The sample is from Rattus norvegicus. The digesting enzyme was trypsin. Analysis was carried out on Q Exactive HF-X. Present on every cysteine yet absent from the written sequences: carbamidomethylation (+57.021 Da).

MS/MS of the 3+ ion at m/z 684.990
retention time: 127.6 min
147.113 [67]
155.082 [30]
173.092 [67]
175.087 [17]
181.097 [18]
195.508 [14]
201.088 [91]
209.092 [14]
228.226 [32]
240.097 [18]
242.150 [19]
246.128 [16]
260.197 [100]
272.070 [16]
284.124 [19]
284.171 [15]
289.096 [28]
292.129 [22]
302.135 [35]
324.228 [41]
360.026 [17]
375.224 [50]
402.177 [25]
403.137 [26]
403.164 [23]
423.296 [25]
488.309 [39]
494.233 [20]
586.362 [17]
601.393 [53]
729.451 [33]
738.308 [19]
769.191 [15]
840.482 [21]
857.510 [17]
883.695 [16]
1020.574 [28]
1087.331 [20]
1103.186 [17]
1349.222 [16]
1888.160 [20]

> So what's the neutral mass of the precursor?
2051.948 Da = 3 × (m/z − 1.00728).

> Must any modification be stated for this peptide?
No, none to report.

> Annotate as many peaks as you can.
| m/z | ion |
|---|---|
| 147.113 | y1 +K |
| 260.197 | y2 +I |
| 375.224 | y3 +D |
| 488.309 | y4 +L |
| 601.393 | y5 +L |
| 729.451 | y6 +Q |
| 857.510 | y7 +Q |
| 1020.574 | y8 +Y |
| 201.088 | b2 +AE |
| 302.135 | b3 +T |
| 840.482 | y7-NH3 |
| 284.124 | b3-H2O |
| 173.092 | a2 |
| 242.150 | internal QL |
| 289.096 | internal CQ |
| 292.129 | internal YQ |
| 403.137 | internal CQN |

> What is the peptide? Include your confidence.
AETECQNAEYQQLLDIK, confident

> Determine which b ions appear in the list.
b2 and b3.